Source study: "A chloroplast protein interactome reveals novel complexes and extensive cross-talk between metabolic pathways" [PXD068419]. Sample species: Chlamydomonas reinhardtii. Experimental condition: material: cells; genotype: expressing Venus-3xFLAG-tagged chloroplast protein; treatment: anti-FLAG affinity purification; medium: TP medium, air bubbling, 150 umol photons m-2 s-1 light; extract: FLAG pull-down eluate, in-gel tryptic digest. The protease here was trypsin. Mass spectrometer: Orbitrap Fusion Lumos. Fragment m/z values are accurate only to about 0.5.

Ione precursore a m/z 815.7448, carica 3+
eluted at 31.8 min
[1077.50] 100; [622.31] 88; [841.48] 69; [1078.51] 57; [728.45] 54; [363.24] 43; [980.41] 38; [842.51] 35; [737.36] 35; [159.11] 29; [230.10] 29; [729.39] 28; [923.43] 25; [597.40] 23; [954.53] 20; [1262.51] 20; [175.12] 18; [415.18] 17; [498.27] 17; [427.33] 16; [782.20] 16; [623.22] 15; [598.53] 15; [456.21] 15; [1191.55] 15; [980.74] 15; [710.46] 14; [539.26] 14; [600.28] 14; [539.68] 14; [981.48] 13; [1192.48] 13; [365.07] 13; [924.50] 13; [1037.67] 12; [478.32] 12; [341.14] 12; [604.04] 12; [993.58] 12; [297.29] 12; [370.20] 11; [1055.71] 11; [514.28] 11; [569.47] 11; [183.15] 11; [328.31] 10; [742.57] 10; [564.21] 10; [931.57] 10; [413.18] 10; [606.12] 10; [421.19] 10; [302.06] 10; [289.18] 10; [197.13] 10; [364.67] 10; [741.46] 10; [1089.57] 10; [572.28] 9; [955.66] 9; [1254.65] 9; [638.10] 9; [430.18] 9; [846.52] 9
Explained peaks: 175.12 y1 +R; 363.24 y3 +ST; 478.32 y4 +D; 622.31 y6 +GS; 737.36 y7 +D; 923.43 y8 +W; 980.41 y9 +G; 1077.50 y10 +P; 539.26 y10^2; 1191.55 y11 +N; 1262.51 y12 +A; 328.31 b4; 427.33 b5 +V; 498.27 b6 +A; 597.40 b7 +V; 728.45 b8 +M; 364.67 b8^2; 841.48 b9 +I; 421.19 b9^2; 954.53 b10 +I; 1055.71 b11 +T; 183.15 b2-17; 710.46 b8-18; 1037.67 b11-18; 159.11 immonium W; 623.22 y6 isotope; 729.39 b8 isotope; 842.51 b9 isotope; 924.50 y8 isotope; 955.66 b10 isotope; 1078.51 y10 isotope; 1192.48 y11 isotope
Match: KAGAVAVMIITQANPGWDGSDSTR (prob. 0.99)
Elemental formula: C104H169N31O35S
Explained intensity: 70%
Protein match: Uncharacterized protein (CHLRE_09g404900v5, A0A2K3DCK1)
Location: 310-333
Protein's organism: Chlamydomonas reinhardtii
Observed mass: 2444.213 Da
Order taken from the database: K1-A4, G19-S20, S22-T23